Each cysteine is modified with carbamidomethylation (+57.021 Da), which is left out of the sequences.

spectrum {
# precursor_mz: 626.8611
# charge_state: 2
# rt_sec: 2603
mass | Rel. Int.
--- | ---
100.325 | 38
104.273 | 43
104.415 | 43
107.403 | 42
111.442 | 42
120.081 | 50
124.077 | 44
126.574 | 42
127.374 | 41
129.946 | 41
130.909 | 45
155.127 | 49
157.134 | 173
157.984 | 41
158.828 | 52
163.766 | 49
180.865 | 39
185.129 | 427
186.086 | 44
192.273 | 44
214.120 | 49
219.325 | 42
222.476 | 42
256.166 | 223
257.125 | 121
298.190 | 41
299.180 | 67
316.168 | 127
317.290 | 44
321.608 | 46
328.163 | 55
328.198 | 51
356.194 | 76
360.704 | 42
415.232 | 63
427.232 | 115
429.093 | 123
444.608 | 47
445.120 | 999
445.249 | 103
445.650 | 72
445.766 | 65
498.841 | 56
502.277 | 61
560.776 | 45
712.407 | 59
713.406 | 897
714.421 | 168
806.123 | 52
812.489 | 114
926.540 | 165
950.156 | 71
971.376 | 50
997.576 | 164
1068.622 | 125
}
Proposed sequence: IAAANVPAFVSGK[Label:13C(6)15N(2)] - 99%
PTMs: a heavy SILAC label on K13; Error: +0.8 ppm; Share of listed intensity explained: 41%; Protein: DNA-binding protein HU-alpha (hupA, P0ACF2); Residues: 71-83; Protein's organism: Escherichia coli
Fragment annotation: 155.127 [y1], 299.180 [y3], 713.406 [y7], 812.489 [y8], 185.129 [b2], 256.166 [b3], 157.134 [a2], 214.120 [internal AAA], 257.125 [internal AAN], 316.168 [internal PAF], 328.163 [internal AAAN], 356.194 [internal AANV], 415.232 [internal VPAF], 120.081 [F immonium]

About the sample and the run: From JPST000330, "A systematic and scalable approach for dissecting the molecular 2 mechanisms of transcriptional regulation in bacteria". The sample is from Escherichia coli. The study combines massively parallel reporter assays, DNA affinity chromatography with SILAC mass spectrometry, and information-theoretic modelling to dissect bacterial promoters in Escherichia coli. Promoter DNA regions, such as those of dgoR and purT, are used as baits to identify the transcription factors that bind them, with scrambled DNA as a control. The proteins were cleaved with trypsin. Acquisition: HCD on LTQ Orbitrap Elite.